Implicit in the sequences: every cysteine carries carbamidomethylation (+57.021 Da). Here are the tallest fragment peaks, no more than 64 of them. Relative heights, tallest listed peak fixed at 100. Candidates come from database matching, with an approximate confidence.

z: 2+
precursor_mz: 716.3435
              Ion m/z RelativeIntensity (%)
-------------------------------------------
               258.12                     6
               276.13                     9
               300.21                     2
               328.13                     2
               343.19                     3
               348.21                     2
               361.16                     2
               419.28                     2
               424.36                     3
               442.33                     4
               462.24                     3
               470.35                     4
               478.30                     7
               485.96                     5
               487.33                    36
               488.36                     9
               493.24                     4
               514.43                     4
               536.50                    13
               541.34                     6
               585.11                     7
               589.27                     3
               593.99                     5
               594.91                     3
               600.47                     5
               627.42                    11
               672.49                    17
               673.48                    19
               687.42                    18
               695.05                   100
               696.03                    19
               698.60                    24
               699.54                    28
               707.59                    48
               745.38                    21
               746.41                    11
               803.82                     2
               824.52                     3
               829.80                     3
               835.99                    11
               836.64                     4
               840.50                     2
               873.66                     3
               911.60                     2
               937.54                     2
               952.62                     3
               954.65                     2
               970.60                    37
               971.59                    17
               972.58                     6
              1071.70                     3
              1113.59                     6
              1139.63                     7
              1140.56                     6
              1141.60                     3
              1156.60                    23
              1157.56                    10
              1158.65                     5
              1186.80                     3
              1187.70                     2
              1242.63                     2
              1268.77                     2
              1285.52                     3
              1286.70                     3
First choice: [+43.0058]-AMDTPKPAVSDEK
P(correct): 0.80
Measured neutral mass: 1430.672 Da
Matched peaks: 707.59 = prec-H2O^2; 970.60 = y_9; 1156.60 = b_11; 745.38 = y_7; 687.42 = b_6; 971.59 = y_9+i; 536.50 = y_10^2; 746.41 = y_7+i; 1157.56 = b_11+i; 276.13 = y_2; 478.30 = y_4; 1139.63 = b_11-NH3; 258.12 = y_2-H2O; 541.34 = b_5-H2O; 1140.56 = b_11-NH3+i; 593.99 = y_11^2; 485.96 = y_9^2; 462.24 = b_4; 1285.52 = b_12; 1186.80 = y_11; 1071.70 = y_10; 873.66 = y_8; 343.19 = b_3-H2O; 1286.70 = b_12+i; 952.62 = y_9-H2O; 937.54 = b_9-NH3; 361.16 = b_3; 1187.70 = y_11+i

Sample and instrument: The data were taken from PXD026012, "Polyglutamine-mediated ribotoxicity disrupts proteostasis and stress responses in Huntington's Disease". The study's record names Homo sapiens and Mus musculus. Proteolysis: trypsin. Fragment tolerance: 0.5 m/z.